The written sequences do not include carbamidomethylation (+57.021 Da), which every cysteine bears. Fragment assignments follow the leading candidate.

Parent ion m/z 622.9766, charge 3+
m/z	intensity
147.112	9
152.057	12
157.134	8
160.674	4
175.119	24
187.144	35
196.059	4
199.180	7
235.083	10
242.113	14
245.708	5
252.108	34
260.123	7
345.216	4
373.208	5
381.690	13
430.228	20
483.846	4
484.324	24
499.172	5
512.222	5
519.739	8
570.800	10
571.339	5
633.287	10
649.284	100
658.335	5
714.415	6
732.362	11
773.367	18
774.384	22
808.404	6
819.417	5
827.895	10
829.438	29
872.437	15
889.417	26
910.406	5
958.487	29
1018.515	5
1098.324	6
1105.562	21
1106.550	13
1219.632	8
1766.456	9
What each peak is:
  175.119 y1
  484.324 y4
  714.415 y6
  829.438 y7
  958.487 y8
  1105.562 y9
  808.404 y13 2+
  252.108 b2
  512.222 b4
  649.284 b5
  381.690 b6 2+
  519.739 b8 2+
  235.083 b2-NH3
  658.335 int(PYHLF)
Potential peptides:
* HNPYHLFEDETPIVR - 0.99
Mods: none
Elemental formula: C85H123N23O25
Bonds covered: 9 of 14
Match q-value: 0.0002
From protein: Ribosome production factor 2 homolog (Y54E10A.10, Q9N3F0)
Protein's organism: Caenorhabditis elegans
Observed mass: 1865.908 Da
Residues whose order the peaks leave open: H1-N2, P3-Y4, E10-T11, P12-V14

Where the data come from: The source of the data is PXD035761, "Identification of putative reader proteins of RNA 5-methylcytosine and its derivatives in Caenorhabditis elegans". The sample material stems from Caenorhabditis elegans. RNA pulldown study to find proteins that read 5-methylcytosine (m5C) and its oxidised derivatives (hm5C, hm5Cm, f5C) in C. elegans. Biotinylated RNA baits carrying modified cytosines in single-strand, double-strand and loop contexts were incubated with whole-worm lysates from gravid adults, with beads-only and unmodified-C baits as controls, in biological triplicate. The sample: material: whole worm lysate, RNA bait pulldown; time: gravid adult; medium: NGM plates with E. coli HB101. The protease here was trypsin. Mass spectrometer: Q Exactive. Multiply charged fragments may be listed at their singly charged m/z, since the data were charge-deconvoluted.